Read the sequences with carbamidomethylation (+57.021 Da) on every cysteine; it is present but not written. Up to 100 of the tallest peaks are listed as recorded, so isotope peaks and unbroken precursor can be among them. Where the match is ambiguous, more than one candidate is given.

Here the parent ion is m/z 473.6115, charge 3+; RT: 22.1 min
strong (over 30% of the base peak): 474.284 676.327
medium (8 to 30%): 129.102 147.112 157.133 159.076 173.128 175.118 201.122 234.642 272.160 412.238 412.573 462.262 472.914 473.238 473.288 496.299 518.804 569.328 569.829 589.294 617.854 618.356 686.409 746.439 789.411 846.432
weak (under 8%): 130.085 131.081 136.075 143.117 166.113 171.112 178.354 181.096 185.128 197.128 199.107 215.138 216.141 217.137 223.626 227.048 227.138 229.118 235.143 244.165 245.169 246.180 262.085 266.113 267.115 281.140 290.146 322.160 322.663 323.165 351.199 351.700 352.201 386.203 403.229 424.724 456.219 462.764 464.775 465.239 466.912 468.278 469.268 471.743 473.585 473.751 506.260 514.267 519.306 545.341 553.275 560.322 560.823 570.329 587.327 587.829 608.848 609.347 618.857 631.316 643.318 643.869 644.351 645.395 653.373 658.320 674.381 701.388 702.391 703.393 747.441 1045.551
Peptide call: LAPTIGIAVDHRR
Reliability: 99%
Molecular formula: C62H107N21O17
Mass error: -1.9 ppm
Explained intensity: 26%
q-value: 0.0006
Observed mass: 1417.813 Da
Explained peaks: 617.854 y11^2+; 569.328 y10^2+; 175.118 y1; 518.804 y9^2+; 618.356 y11^2+ M+1; 412.238 y11^3+; 569.829 y10^2+ M+1; 462.262 y8^2+; 412.573 y11^3+ M+1; 234.642 y3^2+; 272.160 TIG internal; 157.133 a2; 609.347 y11-NH3^2+; 519.306 y9^2+ M+1; 468.278 y3; 185.128 b2; 608.848 y11-H2O^2+; 462.764 y8^2+ M+1; 560.322 y10-H2O^2+; 235.143 y3^2+ M+1; 570.329 y10^2+ M+2; 653.373 y12^2+; 560.823 y10-H2O^2+ M+1; 618.857 y11^2+ M+2; 166.113 y2^2+

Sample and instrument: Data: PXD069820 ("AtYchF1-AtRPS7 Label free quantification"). The biological source of the sample is Arabidopsis thaliana. Sample conditions: material: whole seedlings; time: 11 days old. The digestion used trypsin. Instrument: Orbitrap Fusion Lumos; fragmentation: HCD.